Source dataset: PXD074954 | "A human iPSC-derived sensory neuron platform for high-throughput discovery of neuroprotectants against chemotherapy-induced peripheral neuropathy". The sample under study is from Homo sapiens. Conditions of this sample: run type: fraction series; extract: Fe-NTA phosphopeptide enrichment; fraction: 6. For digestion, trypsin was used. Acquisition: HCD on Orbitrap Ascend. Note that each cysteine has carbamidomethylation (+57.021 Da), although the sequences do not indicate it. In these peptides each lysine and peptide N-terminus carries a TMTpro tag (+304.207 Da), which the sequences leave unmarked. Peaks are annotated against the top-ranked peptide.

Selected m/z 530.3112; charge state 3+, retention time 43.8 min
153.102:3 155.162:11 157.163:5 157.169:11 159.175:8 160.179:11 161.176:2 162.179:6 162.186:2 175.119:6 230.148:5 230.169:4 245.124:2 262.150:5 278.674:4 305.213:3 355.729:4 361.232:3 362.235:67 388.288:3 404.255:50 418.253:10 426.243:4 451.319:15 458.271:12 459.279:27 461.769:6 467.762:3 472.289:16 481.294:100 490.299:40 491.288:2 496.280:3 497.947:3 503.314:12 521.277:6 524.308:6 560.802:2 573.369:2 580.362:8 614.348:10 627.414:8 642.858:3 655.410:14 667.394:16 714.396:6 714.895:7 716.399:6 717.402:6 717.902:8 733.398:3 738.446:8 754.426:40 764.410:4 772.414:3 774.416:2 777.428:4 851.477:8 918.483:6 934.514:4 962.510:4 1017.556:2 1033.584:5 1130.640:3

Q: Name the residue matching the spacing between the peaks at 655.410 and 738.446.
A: They sit 83.036 apart, and that matches threonine (T) with dehydration (residue mass 83.037).

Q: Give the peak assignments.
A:
* 451.319 = y1 +K
* 580.362 = y2 +E
* 667.394 = y3 +S
* 754.426 = y4 +S
* 851.477 = y5 +P
* 426.243 = y5++
* 934.514 = y6 +T(-18.01)
* 467.762 = y6++
* 1033.584 = y7 +V
* 1130.640 = y8 +P
* 614.348 = y9++ +P
* 362.235 = b1 +G
* 655.410 = b4 +PPV
* 738.446 = b5 +T(-18.01)
* 627.414 = a4
* 524.308 = precursor-H2O+++
* 305.213 = tag ion

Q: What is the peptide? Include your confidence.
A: GPPVT(-18.01)PSSEK
Confidence: 90%